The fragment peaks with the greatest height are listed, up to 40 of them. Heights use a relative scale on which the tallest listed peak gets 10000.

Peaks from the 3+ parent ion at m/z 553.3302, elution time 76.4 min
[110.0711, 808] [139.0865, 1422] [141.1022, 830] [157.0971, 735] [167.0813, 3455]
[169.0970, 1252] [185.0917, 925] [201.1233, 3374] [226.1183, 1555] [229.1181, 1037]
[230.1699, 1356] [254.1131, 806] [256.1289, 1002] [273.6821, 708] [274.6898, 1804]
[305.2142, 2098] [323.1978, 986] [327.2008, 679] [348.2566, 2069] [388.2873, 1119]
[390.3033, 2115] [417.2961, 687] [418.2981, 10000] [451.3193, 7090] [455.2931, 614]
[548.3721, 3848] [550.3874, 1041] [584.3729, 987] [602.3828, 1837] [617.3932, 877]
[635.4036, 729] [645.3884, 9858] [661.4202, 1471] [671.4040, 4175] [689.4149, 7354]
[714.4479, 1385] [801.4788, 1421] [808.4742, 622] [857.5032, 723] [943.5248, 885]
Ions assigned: 451.32 is y1, 548.37 is y2, 274.69 is y2++, 617.39 is y3, 714.45 is y4, 801.48 is y5, 418.30 is b1, 602.38 is b3, 689.41 is b4, 857.50 is b6, 584.37 is b3-H2O, 671.40 is b4-H2O, 390.30 is a1, 661.42 is a4, 139.09 is internal PS(-18.01)-CO, 141.10 is internal PA-CO, 157.10 is internal PS-CO, 167.08 is internal PS(-18.01), 169.10 is internal PA, 185.09 is internal PS, 254.11 is internal SPS(-18.01), 256.13 is internal SPA, 305.21 is cleaved tag
Hits:
- (+304.21)-LPSSPASPS(-18.01)PK(+304.21), 60%
- (+304.21)-LPSSPAS(-18.01)PSPK(+304.21), 20%
Localization is not certain.

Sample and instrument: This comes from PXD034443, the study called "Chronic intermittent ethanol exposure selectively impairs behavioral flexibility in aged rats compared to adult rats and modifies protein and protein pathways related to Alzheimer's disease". The sample originates from Rattus norvegicus. Recorded for this sample: material: hippocampus; time: aged (70 weeks old at start); extract: phosphopeptide enrichment; tmt mix: ethanol gavage and water gavage rats; fraction: 4. Protease: trypsin. Measured on Q Exactive HF.